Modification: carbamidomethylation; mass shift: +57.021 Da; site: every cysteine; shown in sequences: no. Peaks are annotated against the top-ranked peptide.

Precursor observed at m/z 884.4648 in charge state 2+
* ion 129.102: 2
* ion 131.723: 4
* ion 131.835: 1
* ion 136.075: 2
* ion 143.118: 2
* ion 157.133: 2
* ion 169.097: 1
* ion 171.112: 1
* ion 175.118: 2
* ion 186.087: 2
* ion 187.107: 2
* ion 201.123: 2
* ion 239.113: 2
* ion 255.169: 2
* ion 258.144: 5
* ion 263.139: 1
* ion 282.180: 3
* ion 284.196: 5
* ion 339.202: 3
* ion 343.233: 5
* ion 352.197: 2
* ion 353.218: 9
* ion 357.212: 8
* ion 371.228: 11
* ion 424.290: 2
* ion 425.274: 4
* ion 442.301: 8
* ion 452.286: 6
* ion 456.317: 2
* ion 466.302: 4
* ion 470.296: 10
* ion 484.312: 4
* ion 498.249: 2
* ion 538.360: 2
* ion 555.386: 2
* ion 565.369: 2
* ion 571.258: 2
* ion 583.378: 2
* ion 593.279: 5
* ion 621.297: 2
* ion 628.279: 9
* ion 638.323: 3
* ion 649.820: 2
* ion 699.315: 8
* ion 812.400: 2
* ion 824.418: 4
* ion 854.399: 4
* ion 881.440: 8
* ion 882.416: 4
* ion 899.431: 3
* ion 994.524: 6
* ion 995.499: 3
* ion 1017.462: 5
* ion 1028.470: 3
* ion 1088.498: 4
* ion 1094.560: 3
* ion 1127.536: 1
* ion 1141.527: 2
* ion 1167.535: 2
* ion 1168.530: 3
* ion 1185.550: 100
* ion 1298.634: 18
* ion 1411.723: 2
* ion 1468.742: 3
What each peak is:
175.118,y1
638.323,y5
854.399,y7
1017.462,y8
1088.498,y9
1185.550,y10
593.279,y10^2
1298.634,y11
649.820,y11^2
1411.723,y12
1468.742,y13
187.107,b2
357.212,b4
470.296,b5
583.378,b6
621.297,y5-17
1167.535,y10-18
1168.530,y10-17
169.097,b2-18
282.180,b3-18
339.202,b4-18
452.286,b5-18
565.369,b6-18
442.301,a5
555.386,a6
143.118,internal LG-28
171.112,internal LG
201.123,internal SL
258.144,internal SLG
284.196,internal LGI
371.228,internal SLGI
136.075,imm(Y)
Peptide matches:
#1 VSLGIIPAYSENTTFR (confidence 99%)
Modified residues: none | Formula: C80H126N20O25 | Calculated monoisotopic mass: 1766.9203 Da | Error: -3.0 ppm | Backbone bonds with an ion: 10 of 15 | Source protein: TonB-dependent receptor domain protein (PBR_1931, D8DWA3) | Location: 526-541 | Species: Segatella baroniae | Measured neutral mass: 1766.915 Da | Order taken from the database: V1-S2, S10-E11, N12-F15

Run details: Species sampled: Segatella baroniae B14. Conditions of this sample: strain: B14; material: cells; medium: M2-B. Digest: trypsin. Fragmentation was carried out by HCD, with Q Exactive HF as the instrument.